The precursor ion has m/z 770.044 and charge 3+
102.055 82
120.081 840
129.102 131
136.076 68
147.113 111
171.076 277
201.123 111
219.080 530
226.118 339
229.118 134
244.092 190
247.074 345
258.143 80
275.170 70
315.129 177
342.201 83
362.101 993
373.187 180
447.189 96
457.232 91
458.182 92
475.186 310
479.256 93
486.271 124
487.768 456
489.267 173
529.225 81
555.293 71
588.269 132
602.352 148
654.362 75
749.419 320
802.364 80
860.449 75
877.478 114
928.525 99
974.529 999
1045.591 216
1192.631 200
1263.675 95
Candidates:
1. DMDLIDVNEAFAPQFLS[Formyl]VQK	90%
Modified residues: formylation on S17
Theoretical neutral mass: 2307.1093 Da
Protein match: 3-ketoacyl-CoA thiolase, mitochondrial (Acaa2, Q8BWT1)
Location: 313-332
Residues the ladder does not order: D1-M2, D6-V7, N8-E9, F11-A12, S17-V18
Fragment matches:
ion	m/z
immonium E	102.055
immonium F	120.081
y1-H2O	129.102
y1	147.113
int(DL-CO)	201.123
a2	219.080
int(PQ)	226.118
int(DL)	229.118
int(NE)	244.092
b2	247.074
y2-NH3	258.143
y2	275.170
int(NEA)	315.129
int(DLI)	342.201
b3	362.101
int(PQF)	373.187
a4	447.189
int(DLID)	457.232
b4	475.186
y8-NH3^2+	479.256
int(PQFL)	486.271
y8^2+	487.768
y4	489.267
b5	588.269
y5	602.352
y6	749.419
b7	802.364
y7-NH3	860.449
y7	877.478
y8	974.529
y10	1192.631
y11	1263.675

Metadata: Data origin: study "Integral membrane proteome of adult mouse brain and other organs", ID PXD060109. The sample originates from Mus musculus. Experimental condition: genotype: wild type; material: heart; extract: integral membrane fraction (carbonate-extracted); time: adult. For digestion, trypsin was used.